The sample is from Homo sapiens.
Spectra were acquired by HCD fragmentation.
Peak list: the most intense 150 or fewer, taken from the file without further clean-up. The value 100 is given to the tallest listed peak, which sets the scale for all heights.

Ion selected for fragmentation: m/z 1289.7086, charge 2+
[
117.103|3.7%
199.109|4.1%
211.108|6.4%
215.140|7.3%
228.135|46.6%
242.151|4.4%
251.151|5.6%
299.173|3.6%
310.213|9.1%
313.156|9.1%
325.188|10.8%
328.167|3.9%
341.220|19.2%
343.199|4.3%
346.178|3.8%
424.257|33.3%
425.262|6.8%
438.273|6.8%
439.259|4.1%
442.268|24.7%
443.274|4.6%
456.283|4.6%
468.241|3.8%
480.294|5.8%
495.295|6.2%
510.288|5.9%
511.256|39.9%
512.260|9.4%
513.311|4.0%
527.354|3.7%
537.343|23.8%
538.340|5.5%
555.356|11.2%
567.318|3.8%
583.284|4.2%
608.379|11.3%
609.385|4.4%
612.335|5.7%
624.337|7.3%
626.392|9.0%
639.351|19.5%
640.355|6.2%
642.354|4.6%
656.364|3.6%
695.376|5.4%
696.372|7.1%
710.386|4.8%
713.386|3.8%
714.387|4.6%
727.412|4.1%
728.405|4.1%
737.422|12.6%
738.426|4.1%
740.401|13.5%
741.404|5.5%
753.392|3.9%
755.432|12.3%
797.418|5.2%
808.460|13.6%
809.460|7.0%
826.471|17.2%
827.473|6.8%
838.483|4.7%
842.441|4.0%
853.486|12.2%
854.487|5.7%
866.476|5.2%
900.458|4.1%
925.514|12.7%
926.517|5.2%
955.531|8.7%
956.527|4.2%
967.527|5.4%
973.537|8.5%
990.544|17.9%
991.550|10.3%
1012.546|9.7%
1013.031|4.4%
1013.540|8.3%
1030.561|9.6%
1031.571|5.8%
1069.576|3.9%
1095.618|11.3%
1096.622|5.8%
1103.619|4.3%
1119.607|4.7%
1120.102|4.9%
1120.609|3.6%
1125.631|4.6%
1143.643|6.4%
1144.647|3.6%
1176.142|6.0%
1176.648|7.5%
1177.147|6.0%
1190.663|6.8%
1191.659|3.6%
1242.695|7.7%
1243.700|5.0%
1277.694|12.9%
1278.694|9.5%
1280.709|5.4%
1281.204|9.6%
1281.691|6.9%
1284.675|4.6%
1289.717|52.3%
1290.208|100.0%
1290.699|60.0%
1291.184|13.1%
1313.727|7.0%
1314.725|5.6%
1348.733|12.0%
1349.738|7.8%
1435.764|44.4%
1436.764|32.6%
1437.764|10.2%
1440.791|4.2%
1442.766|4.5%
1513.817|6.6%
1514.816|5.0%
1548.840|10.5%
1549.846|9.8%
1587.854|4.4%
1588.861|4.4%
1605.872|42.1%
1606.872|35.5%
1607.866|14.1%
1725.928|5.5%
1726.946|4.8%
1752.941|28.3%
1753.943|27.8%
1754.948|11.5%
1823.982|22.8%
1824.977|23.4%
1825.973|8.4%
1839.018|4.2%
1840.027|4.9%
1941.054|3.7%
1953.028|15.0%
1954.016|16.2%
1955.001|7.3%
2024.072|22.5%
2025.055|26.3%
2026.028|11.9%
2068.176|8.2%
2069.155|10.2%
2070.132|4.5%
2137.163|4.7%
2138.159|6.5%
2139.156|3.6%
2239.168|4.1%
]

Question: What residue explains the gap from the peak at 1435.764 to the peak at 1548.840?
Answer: With a residue mass of 113.084, leucine or isoleucine (L/I) matches the gap of 113.076.

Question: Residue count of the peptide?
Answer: Length: 24 residues.

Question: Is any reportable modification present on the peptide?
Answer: No, there is none to report.

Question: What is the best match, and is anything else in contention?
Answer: VQLTIAEAFGISASSLHLTKPTFF - firm

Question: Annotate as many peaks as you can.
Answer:
int. PT	199.109
b(2)-NH3	211.108
int. LT	215.140
b(2)	228.135
int. QL	242.151
int. LH	251.151
y(2)	313.156
int. QLT-H2O	325.188
int. PTF-H2O	328.167
b(3)	341.220
int. QLT	343.199
int. PTF	346.178
b(4)-H2O	424.257
b(4)-H2O isotope	425.262
b(4)	442.268
b(4) isotope	443.274
int. QLTI	456.283
int. HLTK	480.294
y(4)	511.256
y(4) isotope	512.260
a(5)	527.354
b(5)-H2O	537.343
b(5)	555.356
b(6)-H2O	608.379
b(6)-H2O isotope	609.385
b(6)	626.392
y(5)	639.351
y(5) isotope	640.355
b(7)-H2O	737.422
b(7)-H2O isotope	738.426
y(6)	740.401
y(6) isotope	741.404
b(7)	755.432
b(8)-H2O	808.460
b(8)-H2O isotope	809.460
b(8)	826.471
b(8) isotope	827.473
y(7)	853.486
y(7) isotope	854.487
b(9)-H2O	955.531
b(9)-H2O isotope	956.527
b(9)	973.537
y(8)	990.544
y(8) isotope	991.550
b(10)	1030.561
b(10) isotope	1031.571
y(9)	1103.619
y(21)++	1119.607
y(21)++ isotope	1120.102
y(21)++ 2nd isotope	1120.609
b(11)-H2O	1125.631
b(11)	1143.643
b(11) isotope	1144.647
y(22)++	1176.142
y(22)++ isotope	1176.648
y(22)++ 2nd isotope	1177.147
y(10)	1190.663
y(10) isotope	1191.659
y(11)	1277.694
y(11) isotope	1278.694
precursor-H2O++	1280.709
precursor-NH3++	1281.204
b(13)-NH3	1284.675
y(12)	1348.733
y(12) isotope	1349.738
y(13)	1435.764
y(13) isotope	1436.764
y(13) 2nd isotope	1437.764
y(14)	1548.840
y(14) isotope	1549.846
y(15)-H2O	1587.854
y(15)-H2O isotope	1588.861
y(15)	1605.872
y(15) isotope	1606.872
y(15) 2nd isotope	1607.866
b(17)	1725.928
y(16)	1752.941
y(16) isotope	1753.943
y(16) 2nd isotope	1754.948
y(17)	1823.982
y(17) isotope	1824.977
y(17) 2nd isotope	1825.973
b(18)	1839.018
b(18) isotope	1840.027
y(18)	1953.028
y(18) isotope	1954.016
y(19)	2024.072
b(20)	2068.176
y(20)	2137.163
y(20) isotope	2138.159
y(20) 2nd isotope	2139.156

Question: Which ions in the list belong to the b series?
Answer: b2, b3, b4, b5, b6, b7, b8, b9, b10, b11, b17, b18 and b20.

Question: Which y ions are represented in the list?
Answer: y2, y4, y5, y6, y7, y8, y9, y10, y11, y12, y13, y14, y15, y16, y17, y18, y19, y20, y21 and y22.